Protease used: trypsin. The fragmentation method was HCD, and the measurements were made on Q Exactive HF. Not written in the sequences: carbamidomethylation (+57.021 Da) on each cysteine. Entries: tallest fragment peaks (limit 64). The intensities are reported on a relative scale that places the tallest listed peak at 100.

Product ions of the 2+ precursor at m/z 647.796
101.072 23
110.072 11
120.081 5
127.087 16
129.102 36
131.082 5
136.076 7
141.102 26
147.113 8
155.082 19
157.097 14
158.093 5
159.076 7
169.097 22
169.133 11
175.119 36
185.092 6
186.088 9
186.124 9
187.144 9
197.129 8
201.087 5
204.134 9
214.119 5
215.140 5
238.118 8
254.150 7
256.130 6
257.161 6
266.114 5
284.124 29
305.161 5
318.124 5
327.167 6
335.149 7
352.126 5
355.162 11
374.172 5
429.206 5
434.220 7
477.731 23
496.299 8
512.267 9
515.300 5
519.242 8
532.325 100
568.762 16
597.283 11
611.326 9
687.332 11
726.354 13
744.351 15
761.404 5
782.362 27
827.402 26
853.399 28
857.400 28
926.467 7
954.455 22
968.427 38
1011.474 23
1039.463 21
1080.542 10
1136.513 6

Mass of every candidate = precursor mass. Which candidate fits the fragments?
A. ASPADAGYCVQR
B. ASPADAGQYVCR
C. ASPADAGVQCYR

The answer is B, ASPADAGQYVCR.

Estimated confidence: firm
Assigned peaks: 101.072 is imm. Q, 131.082 is a2+, 136.076 is imm. Y, 158.093 is y1-NH3+, 159.076 is b2+, 175.119 is y1+, 238.118 is b3-H2O+, 256.130 is b3+, 284.124 is PAD internal, 318.124 is y2-NH3+, 327.167 is b4+, 335.149 is y2+, 355.162 is PADA internal, 434.220 is y3+, 568.762 is y10++, 597.283 is y4+, 782.362 is y6+, 853.399 is y7+, 968.427 is y8+, 1039.463 is y9+, 1136.513 is y10+